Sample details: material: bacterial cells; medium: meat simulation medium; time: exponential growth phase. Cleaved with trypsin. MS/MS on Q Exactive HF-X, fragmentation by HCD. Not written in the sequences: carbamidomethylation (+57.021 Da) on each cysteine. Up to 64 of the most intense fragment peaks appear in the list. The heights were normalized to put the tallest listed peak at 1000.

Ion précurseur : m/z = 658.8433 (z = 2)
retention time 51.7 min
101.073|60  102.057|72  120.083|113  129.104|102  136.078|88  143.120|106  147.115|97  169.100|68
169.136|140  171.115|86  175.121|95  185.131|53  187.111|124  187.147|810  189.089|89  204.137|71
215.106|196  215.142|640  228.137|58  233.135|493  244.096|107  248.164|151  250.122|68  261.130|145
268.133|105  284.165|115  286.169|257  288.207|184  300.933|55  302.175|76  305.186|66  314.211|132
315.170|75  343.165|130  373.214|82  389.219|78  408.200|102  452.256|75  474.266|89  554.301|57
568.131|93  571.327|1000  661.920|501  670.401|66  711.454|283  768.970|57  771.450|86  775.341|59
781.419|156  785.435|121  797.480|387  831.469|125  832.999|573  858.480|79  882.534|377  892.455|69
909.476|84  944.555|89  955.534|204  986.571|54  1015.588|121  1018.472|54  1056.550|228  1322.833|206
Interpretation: M[Oxidation]IFQSLEFTGK, 99%
Formula: C60H93N13O18S; Mass error: +18.1 ppm; Cleavages seen: 7 of 10; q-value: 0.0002; From protein: Valine--tRNA ligase (valS, A0AAW9KDL0); Species: Carnobacterium maltaromaticum; Observed mass: 1315.672 Da; Order taken from the database: M1-I2, S5-E7
Peak assignments:
Imm-Q 101.07
Imm-E 102.06
Imm-F 120.08
y1-H2O 129.10
y1 147.12
y2-NH3 187.11
y2 204.14
a2 233.14
b2 261.13
y3 305.19
b3 408.20
y4 452.26
y7 781.42
y8-NH3 892.46
y8 909.48
y9 1056.55
Apparently also in the isolation window: TSLAIDTILNQK, charge 2, m/z 658.88; its peaks: b2 189.09, b3 302.18, b4 373.21, y3 389.22, y7 831.47, y8 944.56, y9 1015.59